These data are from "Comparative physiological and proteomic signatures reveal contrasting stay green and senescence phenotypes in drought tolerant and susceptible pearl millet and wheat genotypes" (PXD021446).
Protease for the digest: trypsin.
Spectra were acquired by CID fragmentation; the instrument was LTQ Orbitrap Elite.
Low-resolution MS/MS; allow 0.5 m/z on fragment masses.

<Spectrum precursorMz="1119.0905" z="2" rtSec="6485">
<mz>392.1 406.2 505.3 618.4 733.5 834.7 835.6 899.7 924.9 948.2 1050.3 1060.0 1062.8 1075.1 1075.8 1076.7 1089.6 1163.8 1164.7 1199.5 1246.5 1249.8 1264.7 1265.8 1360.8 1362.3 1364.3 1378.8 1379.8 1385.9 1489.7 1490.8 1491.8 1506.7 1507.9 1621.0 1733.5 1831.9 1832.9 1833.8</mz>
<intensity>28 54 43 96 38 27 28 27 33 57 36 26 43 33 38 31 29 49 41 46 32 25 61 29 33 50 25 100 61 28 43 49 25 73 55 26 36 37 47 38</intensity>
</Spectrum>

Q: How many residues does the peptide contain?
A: Number of residues: 20.

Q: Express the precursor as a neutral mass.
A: The calculation (m/z − 1.00728) × 2 returns 2236.166 Da.

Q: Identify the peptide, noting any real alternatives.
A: LYDLLIQNTTDLTDLVSSGR
Confidence: 99%
Next best: none found

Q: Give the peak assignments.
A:
392.1	b3
406.2	y4
505.3	y5 or b4
618.4	y6 or b5
733.5	y7
834.7	y8
1062.8	y10
1163.8	y11
1164.7	y11 iso1
1264.7	y12
1265.8	y12 iso1
1378.8	y13
1379.8	y13 iso1
1385.9	b12-H2O
1506.7	y14
1831.9	b16
1832.9	b16 iso1

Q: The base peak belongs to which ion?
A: What appears at m/z 1378.8 is y13, namely the last 13 residues (NTTDLTDLVSSGR), charge 1+.

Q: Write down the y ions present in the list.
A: y4, y7, y8, y10, y11, y12, y13 and y14.

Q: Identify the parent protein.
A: Signal recognition particle subunit SRP68 (LOC123120216, A0A3B6MNR2, Triticum aestivum), residues 393 to 412; it is shared, with other genes numbering 2.